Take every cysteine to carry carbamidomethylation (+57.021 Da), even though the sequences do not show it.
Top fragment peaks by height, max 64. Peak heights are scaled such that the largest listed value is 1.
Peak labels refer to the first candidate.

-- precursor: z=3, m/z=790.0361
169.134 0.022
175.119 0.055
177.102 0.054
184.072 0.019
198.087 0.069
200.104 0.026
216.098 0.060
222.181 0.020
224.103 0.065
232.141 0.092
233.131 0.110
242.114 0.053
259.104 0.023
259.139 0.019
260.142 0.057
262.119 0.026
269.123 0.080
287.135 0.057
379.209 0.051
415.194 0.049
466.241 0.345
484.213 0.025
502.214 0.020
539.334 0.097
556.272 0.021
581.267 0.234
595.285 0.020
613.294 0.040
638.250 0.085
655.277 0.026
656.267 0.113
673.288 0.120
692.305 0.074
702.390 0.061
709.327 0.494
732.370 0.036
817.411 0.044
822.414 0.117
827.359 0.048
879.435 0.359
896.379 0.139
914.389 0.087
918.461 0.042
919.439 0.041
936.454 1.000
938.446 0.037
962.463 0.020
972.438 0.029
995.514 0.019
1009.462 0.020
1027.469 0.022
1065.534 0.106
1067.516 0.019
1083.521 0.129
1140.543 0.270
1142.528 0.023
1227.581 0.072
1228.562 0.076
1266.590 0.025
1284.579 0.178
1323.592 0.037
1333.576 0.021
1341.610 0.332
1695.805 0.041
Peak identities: {"175.119": "y_1 +R", "232.141": "y_2 +G", "379.209": "y_3 +F", "466.241": "y_4 +S", "581.267": "y_5 +D", "709.327": "y_6 +Q", "822.414": "y_7 +I", "879.435": "y_8 +G", "936.454": "y_9 +G", "1083.521": "y_10 +F", "1140.543": "y_11 +G", "1227.581": "y_12 +S", "1341.610": "y_14 +GG", "1695.805": "y_18", "216.098": "b_3 +AGS", "287.135": "b_4 +A", "415.194": "b_5 +Q", "673.288": "b_8 +SGN", "827.359": "b_10 +PG", "914.389": "b_11 +S", "1027.469": "b_12 +L", "1228.562": "b_15 +GGS", "692.305": "y_6-NH3", "1266.590": "y_13-H2O", "198.087": "b_3-H2O", "269.123": "b_4-H2O", "484.213": "b_6-H2O", "655.277": "b_8-H2O", "656.267": "b_8-NH3", "896.379": "b_11-H2O", "1009.462": "b_12-H2O", "259.139": "a_4", "200.104": "int(AQ)", "224.103": "int(PGS-H2O)", "242.114": "int(PGS)", "259.104": "int(SGN)", "262.119": "int(GFG)"}
Rank 1: AGSAQSGNPGSLGGSGFGGIQDSFGR
Posterior probability: 99%
Runners-up: none in contention
Calculated monoisotopic mass: 2367.0840 Da
Precursor error: +1.1 ppm
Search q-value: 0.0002
Order taken from the database: A1-S3, S6-N8, P9-G10

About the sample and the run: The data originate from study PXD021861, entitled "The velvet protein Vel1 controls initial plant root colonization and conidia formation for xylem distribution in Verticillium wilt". Species sampled: Verticillium dahliae JR2. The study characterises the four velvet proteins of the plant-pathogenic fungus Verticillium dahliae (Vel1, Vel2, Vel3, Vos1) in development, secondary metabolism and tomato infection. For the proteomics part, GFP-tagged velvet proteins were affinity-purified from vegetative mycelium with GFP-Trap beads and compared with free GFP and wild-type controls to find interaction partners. Sample details: strain: JR2; material: mycelium; medium: potato dextrose medium; time: 72 h growth; extract: GFP-Trap affinity pull-down. Proteins were digested with trypsin. Note that the instrument was Q Exactive HF. The software merged each recognised isotope cluster into one peak at charge 1.